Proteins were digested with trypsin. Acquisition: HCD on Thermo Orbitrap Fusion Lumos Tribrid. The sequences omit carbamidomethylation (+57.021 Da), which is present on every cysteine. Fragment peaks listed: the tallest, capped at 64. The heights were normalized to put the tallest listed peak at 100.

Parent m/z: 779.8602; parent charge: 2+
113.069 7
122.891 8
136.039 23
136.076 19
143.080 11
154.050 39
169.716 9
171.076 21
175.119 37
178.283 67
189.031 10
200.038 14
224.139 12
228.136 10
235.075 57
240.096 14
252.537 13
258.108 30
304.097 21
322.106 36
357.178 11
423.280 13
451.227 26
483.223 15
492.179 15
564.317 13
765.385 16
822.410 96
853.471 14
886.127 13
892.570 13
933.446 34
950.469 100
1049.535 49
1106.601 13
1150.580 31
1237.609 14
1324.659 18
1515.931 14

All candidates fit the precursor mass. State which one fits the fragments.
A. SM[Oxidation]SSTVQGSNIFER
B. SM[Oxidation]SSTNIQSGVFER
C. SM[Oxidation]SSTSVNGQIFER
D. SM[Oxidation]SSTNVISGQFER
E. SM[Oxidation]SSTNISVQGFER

A, peptide SM[Oxidation]SSTVQGSNIFER. b and y ions with a match: 12 for A, 9 for B, 9 for C, 8 for D and 9 for E.

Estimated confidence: very strong, 99%
Fragment ions: 950.469: y8; 822.410: y7; 235.075: b2; 1049.535: y9; 175.119: y1; 322.106: b3; 933.446: y8-17; 1150.580: y10; 258.108: b3-64; 451.227: y3; 171.076: b2-64; 304.097: b3-18; 1324.659: y12; 765.385: y6; 492.179: b5-18; 1237.609: y11; 564.317: y4; 228.136: VQ internal